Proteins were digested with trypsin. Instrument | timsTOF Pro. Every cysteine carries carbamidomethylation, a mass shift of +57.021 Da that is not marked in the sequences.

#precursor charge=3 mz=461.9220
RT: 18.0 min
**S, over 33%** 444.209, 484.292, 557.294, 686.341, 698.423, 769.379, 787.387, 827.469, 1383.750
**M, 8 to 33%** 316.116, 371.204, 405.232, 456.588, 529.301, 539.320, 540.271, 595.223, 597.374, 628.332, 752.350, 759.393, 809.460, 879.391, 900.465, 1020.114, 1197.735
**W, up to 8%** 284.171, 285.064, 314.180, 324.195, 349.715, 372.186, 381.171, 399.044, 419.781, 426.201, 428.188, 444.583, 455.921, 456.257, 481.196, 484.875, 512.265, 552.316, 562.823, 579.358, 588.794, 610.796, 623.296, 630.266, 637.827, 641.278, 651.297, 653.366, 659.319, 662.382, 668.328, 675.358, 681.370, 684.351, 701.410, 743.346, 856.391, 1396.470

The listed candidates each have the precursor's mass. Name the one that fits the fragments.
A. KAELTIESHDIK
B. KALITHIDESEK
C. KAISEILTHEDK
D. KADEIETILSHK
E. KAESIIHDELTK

Option D.

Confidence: 0.99
Assigned peaks: 284.17 is y2; 371.20 is y3; 484.29 is y4; 597.37 is y5; 698.42 is y6; 349.72 is y6 2+; 827.47 is y7; 628.33 is y11 2+; 444.21 is b4; 557.29 is b5; 686.34 is b6; 787.39 is b7; 900.47 is b8; 579.36 is y5-H2O; 809.46 is y7-H2O; 405.23 is y7-H2O 2+; 426.20 is b4-H2O; 540.27 is b5-NH3; 668.33 is b6-H2O; 769.38 is b7-H2O; 529.30 is a5; 759.39 is a7; 455.92 is precursor-H2O 3+; 1383.75 is precursor; 316.12 is internal-ADE